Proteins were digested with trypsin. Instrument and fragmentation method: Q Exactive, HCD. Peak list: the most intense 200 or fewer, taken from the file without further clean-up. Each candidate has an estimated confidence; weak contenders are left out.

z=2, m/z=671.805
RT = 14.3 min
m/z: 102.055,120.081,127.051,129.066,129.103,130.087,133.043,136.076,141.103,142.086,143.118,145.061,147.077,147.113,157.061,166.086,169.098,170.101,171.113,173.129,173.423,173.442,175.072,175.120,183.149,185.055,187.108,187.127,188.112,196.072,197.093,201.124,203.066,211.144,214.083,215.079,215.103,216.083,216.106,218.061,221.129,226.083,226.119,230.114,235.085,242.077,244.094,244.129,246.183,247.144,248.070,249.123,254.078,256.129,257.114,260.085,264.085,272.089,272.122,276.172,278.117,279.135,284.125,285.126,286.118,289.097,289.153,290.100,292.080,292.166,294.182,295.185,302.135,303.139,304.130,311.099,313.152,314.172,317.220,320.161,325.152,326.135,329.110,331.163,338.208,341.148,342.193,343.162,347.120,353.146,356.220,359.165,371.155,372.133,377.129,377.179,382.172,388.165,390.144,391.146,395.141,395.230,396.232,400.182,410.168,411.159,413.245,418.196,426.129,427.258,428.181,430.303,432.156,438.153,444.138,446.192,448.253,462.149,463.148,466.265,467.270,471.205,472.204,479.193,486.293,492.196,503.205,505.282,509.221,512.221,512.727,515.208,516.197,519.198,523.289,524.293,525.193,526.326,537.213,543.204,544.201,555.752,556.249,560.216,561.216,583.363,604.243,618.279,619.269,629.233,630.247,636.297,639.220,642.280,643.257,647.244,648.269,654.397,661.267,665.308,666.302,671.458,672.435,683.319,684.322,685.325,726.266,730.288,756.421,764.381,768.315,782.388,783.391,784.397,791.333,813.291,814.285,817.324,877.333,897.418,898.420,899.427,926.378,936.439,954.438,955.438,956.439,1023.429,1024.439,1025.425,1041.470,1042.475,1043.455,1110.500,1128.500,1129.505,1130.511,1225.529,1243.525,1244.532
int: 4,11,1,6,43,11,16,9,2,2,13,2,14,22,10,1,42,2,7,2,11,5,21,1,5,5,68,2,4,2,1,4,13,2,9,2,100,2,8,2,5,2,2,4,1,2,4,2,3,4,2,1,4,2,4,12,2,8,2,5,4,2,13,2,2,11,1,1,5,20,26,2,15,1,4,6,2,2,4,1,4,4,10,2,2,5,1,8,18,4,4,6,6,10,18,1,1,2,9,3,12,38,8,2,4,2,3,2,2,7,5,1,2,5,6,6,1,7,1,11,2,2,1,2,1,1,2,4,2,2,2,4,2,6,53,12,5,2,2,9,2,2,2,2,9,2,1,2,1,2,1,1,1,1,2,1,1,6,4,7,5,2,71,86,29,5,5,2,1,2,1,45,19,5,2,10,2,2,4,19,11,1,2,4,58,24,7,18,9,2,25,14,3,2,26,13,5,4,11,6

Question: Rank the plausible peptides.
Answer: VDSSGDVC[Carbamidomethyl]GATFK (0.99)

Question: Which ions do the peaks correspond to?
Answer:
| m/z | ion |
|---|---|
| 147.113 | y1 |
| 294.182 | y2 |
| 395.230 | y3 |
| 466.265 | y4 |
| 523.289 | y5 |
| 683.319 | y6 |
| 782.388 | y7 |
| 897.418 | y8 |
| 954.438 | y9 |
| 1041.470 | y10 |
| 1128.500 | y11 |
| 1243.525 | y12 |
| 215.103 | b2 |
| 302.135 | b3 |
| 446.192 | b5 |
| 561.216 | b6 |
| 877.333 | b9 |
| 129.103 | y1-H2O |
| 130.087 | y1-NH3 |
| 276.172 | y2-H2O |
| 448.253 | y4-H2O |
| 505.282 | y5-H2O |
| 665.308 | y6-H2O |
| 764.381 | y7-H2O |
| 1110.500 | y11-H2O |
| 555.752 | y11-H2O 2+ |
| 1225.529 | y12-H2O |
| 197.093 | b2-H2O |
| 284.125 | b3-H2O |
| 371.155 | b4-H2O |
| 428.181 | b5-H2O |
| 543.204 | b6-H2O |
| 642.280 | b7-H2O |
| 187.108 | a2 |
| 418.196 | a5 |
| 127.051 | int SG-H2O |
| 129.066 | int GA |
| 145.061 | int SG |
| 147.077 | int SS-CO |
| 157.061 | int SS-H2O |
| 175.072 | int SS |
| 185.055 | int DS-H2O |
| 203.066 | int DS |
| 218.061 | int C[Carbamidomethyl]G |
| 221.129 | int TF-CO |
| 230.114 | int GAT |
| 249.123 | int TF |
| 272.089 | int DSS-H2O |
| 272.122 | int GDV |
| 289.097 | int C[Carbamidomethyl]GA |
| 290.100 | int DSS |
| 320.161 | int ATF |
| 347.120 | int DSSG |
| 388.165 | int VC[Carbamidomethyl]GA |
| 390.144 | int C[Carbamidomethyl]GAT |
| 432.156 | int GDVC[Carbamidomethyl] |
| 120.081 | Imm-F |
| 133.043 | Imm-C(cam) |
| 188.112 | a2 iso1 |
| 216.106 | b2 iso1 |
| 285.126 | b3-H2O iso1 |
| 295.185 | y2 iso1 |
| 303.139 | b3 iso1 |
| 391.146 | int C[Carbamidomethyl]GAT iso1 |
| 396.232 | y3 iso1 |
| 467.270 | y4 iso1 |
| 524.293 | y5 iso1 |
| 556.249 | y11-H2O 2+ iso1 |
| 684.322 | y6 iso1 |
| 685.325 | y6 iso2 |
| 783.391 | y7 iso1 |
| 784.397 | y7 iso2 |
| 898.420 | y8 iso1 |
| 899.427 | y8 iso2 |
| 955.438 | y9 iso1 |
| 956.439 | y9 iso2 |
| 1042.475 | y10 iso1 |
| 1129.505 | y11 iso1 |
| 1130.511 | y11 iso2 |
| 1244.532 | y12 iso1 |

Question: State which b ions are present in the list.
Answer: b2, b3, b5, b6 and b9.

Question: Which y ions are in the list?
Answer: y1, y2, y3, y4, y5, y6, y7, y8, y9, y10, y11 and y12.